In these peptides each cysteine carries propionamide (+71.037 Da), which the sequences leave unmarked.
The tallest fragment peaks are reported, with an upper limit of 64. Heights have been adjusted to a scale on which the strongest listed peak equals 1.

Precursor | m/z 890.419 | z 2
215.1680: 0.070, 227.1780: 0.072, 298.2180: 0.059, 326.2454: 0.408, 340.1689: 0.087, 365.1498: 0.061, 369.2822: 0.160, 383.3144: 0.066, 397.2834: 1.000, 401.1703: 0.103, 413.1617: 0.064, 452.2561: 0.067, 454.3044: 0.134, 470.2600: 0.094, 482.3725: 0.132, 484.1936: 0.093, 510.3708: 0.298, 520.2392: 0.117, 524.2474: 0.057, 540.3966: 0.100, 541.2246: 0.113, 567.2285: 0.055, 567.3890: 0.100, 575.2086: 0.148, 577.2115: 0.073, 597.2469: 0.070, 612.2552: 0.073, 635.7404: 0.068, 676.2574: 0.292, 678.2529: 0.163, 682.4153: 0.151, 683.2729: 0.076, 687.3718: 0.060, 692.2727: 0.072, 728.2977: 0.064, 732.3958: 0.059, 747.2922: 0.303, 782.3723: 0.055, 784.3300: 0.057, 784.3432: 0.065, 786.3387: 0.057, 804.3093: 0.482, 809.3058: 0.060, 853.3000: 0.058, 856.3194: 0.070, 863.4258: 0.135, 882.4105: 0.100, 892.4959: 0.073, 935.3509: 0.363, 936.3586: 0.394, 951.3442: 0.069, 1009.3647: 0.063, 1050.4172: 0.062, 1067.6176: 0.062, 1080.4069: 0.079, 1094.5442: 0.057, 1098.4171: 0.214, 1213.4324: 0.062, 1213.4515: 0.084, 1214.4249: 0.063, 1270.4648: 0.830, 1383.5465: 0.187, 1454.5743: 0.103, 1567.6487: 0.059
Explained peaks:
y4 575.2086
y5 +T 676.2574
y6 +A 747.2922
y7 +G 804.3093
y8 +M 935.3509
y9 +Y 1098.4171
y10 +D 1213.4515
y11 +G 1270.4648
y11++ 635.7404
y12 +L 1383.5465
y12++ 692.2727
y13 +A 1454.5743
y14 +L 1567.6487
y14++ 784.3432
b3 +VIL 326.2454
b4 +A 397.2834
b5 +L 510.3708
b6 +G 567.3890
b7 +D 682.4153
y9-H2O 1080.4069
y12-H2O++ 683.2729
a5 482.3725
int IL 227.1780
int TCH 413.1617
y8 isotope 936.3586
ID: VILALGDYMGATCHAC (0.99)
PTMs: only the fixed ones | Chemical formula: C76H122N20O23S3 | Intensity explained: 66% | Cleavages seen: 11 of 15 | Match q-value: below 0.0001 | Protein: Eukaryotic initiation factor 4A-II (EIF4A2, Q14240) | Neutral mass: 1778.823 Da | Stretches of unproven order: V1-I2, C13-C16

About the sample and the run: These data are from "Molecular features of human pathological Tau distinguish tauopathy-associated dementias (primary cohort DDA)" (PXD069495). The sample was taken from Homo sapiens. Recorded for this sample: material: cerebral cortex; clinical group: chronic traumatic encephalopathy; extract: sarkosyl-insoluble fraction. The proteins were cleaved with trypsin. Mass spectrometer: timsTOF Pro.